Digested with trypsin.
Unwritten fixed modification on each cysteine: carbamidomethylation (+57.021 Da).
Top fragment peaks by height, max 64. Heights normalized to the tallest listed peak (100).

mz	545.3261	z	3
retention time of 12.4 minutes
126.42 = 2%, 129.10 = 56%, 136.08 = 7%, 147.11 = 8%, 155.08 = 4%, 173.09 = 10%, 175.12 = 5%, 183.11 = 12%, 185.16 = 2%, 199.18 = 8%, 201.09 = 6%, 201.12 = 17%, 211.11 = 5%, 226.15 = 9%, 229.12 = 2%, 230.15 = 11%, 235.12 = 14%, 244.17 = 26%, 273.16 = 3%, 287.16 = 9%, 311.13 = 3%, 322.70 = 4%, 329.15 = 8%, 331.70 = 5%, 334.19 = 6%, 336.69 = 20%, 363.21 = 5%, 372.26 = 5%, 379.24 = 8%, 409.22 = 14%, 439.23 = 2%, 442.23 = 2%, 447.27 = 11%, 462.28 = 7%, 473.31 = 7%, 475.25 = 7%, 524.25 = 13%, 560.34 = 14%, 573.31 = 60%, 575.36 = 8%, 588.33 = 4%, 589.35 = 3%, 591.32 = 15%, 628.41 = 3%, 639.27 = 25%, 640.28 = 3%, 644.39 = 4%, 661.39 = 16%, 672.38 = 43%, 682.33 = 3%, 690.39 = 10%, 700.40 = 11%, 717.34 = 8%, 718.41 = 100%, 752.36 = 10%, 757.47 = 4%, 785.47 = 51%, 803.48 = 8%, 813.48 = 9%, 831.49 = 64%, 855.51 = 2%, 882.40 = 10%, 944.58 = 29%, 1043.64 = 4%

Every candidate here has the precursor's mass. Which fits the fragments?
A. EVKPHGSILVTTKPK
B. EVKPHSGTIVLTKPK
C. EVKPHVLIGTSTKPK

EVKPHVLIGTSTKPK, candidate C. A count of matched b and y ions gives 7 for A, 8 for B and 14 for C.

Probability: 99%
Peak identities:
718.41,y7
831.49,y8
573.31,b5-H2O
129.10,y1-H2O
785.47,b7-H2O
672.38,b6-H2O
944.58,y9
244.17,y2
336.69,b6-H2O 2+
201.12,a2
661.39,y6
591.32,b5
560.34,y5
235.12,int. PH
447.27,int. PHVL
230.15,int. TK
700.40,y7-H2O
690.39,b6
226.15,y2-H2O
287.16,b5-H2O 2+
813.48,y8-H2O
803.48,b7
147.11,y1
462.28,int. VKPH
473.31,y4
334.19,int. PHV
211.11,b2-H2O
363.21,int. KPH
372.26,y3
1043.64,y10
229.12,b2